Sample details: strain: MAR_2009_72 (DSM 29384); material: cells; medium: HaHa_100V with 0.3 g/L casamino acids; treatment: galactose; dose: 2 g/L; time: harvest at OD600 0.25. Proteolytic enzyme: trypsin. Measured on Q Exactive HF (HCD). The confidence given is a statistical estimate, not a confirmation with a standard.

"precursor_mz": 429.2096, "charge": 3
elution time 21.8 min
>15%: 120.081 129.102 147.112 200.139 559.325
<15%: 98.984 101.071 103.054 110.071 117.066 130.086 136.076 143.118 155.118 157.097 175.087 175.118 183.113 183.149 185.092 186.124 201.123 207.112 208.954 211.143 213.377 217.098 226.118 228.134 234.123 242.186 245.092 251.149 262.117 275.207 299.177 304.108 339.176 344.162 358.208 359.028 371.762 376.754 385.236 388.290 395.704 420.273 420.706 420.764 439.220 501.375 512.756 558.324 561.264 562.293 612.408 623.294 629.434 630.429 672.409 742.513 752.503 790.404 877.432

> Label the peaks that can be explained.
ion	m/z
immonium Q	101.071
immonium F	120.081
y1-H2O	129.102
y1-NH3	130.086
y1	147.112
a2	234.123
b2-NH3	245.092
b2	262.117
y2	275.207
y7++	395.704
y8++	439.220
y9++	512.756
y7	790.404
y8	877.432

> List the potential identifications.
FNFSGSEQNKK
Confidence in the match: 99%